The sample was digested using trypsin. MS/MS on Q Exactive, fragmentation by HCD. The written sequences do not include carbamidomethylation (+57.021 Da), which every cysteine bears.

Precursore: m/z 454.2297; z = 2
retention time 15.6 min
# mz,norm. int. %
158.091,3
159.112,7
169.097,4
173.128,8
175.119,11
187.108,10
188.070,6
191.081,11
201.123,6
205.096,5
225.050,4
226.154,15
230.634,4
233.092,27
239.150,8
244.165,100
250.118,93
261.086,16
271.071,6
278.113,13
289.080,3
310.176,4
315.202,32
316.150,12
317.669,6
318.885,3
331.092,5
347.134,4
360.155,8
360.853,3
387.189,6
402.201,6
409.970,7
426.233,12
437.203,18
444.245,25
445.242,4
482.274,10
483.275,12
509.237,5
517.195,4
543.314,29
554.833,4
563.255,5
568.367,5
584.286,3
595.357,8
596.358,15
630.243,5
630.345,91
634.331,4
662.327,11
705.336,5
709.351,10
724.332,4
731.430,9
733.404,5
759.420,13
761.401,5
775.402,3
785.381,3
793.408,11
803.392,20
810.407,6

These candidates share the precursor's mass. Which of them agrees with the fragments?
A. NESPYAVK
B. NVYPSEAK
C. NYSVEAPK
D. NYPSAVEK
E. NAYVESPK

Option: C; peptide: NYSVEAPK.

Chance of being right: 99%
Fragment annotation:
y2 +PK 244.165
y3 +A 315.202
y4 +E 444.245
y5 +V 543.314
y6 +S 630.345
y7 +Y 793.408
b2 +NY 278.113
y2-H2O 226.154
y4-H2O 426.233
y7-H2O 775.402
b2-NH3 261.086
b3-H2O 347.134
a2 250.118
int(SV-CO) 159.112
int(AP) 169.097
int(SV) 187.108
int(SVE) 316.150
int(SVEA) 387.189